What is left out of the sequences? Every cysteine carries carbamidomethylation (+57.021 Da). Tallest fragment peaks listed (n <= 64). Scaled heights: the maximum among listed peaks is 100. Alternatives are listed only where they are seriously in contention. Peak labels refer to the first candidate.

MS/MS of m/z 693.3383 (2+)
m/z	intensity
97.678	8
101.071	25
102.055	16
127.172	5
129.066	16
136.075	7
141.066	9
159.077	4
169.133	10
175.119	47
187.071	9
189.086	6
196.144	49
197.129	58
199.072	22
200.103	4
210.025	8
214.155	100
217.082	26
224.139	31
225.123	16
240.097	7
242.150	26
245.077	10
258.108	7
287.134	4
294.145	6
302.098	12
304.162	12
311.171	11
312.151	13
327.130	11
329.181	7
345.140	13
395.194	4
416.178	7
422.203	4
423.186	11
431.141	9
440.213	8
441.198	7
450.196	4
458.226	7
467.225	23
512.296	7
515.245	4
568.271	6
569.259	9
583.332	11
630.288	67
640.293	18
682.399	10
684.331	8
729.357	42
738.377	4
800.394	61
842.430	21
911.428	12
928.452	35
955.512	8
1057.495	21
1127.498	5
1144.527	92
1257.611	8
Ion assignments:
  175.119 y1 +R
  304.162 y2 +E
  467.225 y3 +Y
  630.288 y4 +Y
  729.357 y5 +V
  800.394 y6 +A
  928.452 y7 +Q
  1057.495 y8 +E
  1144.527 y9 +S
  1257.611 y10 +L
  242.150 b2 +QL
  329.181 b3 +S
  458.226 b4 +E
  287.134 y2-NH3
  450.196 y3-NH3
  911.428 y7-NH3
  1127.498 y9-NH3
  224.139 b2-H2O
  225.123 b2-NH3
  311.171 b3-H2O
  312.151 b3-NH3
  440.213 b4-H2O
  441.198 b4-NH3
  568.271 b5-H2O
  569.259 b5-NH3
  640.293 b6-NH3
  738.377 b7-H2O
  101.071 a1
  214.155 a2
  684.331 prec-H2O²⁺
  189.086 SE-CO internal
  199.072 SE-H2O internal
  200.103 QA internal
  217.082 SE internal
  240.097 EQ-H2O internal
  258.108 EQ internal
  327.130 SEQ-H2O internal
  345.140 SEQ internal
  416.178 SEQA internal
  102.055 imm. E
  136.075 imm. Y
Plausible peptides:
- QLSEQAVYYER - 99%
PTMs: none
Formula: C61H92N16O21
Precursor mass error: -0.2 ppm
Share of listed intensity explained: 74%
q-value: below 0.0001
Protein's organism: Leishmania tarentolae
Measured neutral mass: 1384.662 Da
Residues the ladder does not order: none

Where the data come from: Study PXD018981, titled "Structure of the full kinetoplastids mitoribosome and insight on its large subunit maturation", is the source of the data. The study covers Leishmania tarentolae and Trypanosoma cruzi cruzi. Digested with trypsin. Instrument: Q Exactive (fragmentation by HCD).